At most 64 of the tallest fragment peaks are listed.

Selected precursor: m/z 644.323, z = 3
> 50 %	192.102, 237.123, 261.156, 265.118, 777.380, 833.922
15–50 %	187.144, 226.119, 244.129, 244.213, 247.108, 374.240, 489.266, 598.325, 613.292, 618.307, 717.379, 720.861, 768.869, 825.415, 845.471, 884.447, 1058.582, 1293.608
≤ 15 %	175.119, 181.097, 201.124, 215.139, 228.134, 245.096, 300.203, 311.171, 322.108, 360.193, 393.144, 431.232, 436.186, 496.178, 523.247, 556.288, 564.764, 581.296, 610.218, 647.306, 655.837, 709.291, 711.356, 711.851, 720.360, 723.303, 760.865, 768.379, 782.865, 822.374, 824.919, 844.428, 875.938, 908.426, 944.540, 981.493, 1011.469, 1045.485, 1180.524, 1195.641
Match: YTINEDHNVKVEDINK, 0.99
Modified residues: none
Calculated mass: 1929.9432 Da
Explained intensity: 67%
Cleavages seen: 14 of 15
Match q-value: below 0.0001
Measured neutral mass: 1929.947 Da
Residues the ladder does not order: N15-K16
Matched peaks: internal-TI-CO at 187.144, internal-TI at 215.139, internal-IN at 228.134, a2 at 237.123, y2-NH3 at 244.129, b2-H2O at 247.108, y2 at 261.156, b2 at 265.118, b3-H2O at 360.193, y3 at 374.240, y4 at 489.266, internal-NEDH at 496.178, y14^3 at 556.288, y10^2 at 598.325, y5 at 618.307, y11^2 at 655.837, y12-H2O^2 at 711.356, y12-NH3^2 at 711.851, y6 at 717.379, y12^2 at 720.360, y12^2 iso1 at 720.861, y13-H2O^2 at 768.379, y13-NH3^2 at 768.869, y13^2 at 777.380, y14-H2O^2 at 824.919, y14-NH3^2 at 825.415, y14^2 at 833.922, y7 at 845.471, y15-NH3^2 at 875.938, y15^2 at 884.447, y8 at 944.540, y9 at 1058.582, y10 at 1195.641

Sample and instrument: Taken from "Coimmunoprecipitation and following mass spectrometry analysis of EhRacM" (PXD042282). The sample analysed here came from Entamoeba histolytica HM-1:IMSS. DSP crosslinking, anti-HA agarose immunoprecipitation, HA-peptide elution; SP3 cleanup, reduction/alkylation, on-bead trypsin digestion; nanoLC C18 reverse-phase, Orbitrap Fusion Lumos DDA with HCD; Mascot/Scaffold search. Sample details: strain: HM-1:IMSS; material: trophozoites; genotype: empty vector (pEhEx-HA mock); treatment: DSP crosslinking; medium: BIS medium; extract: anti-HA co-immunoprecipitation eluate. Digestion protease: trypsin. Instrument for these spectra: Orbitrap Fusion Lumos.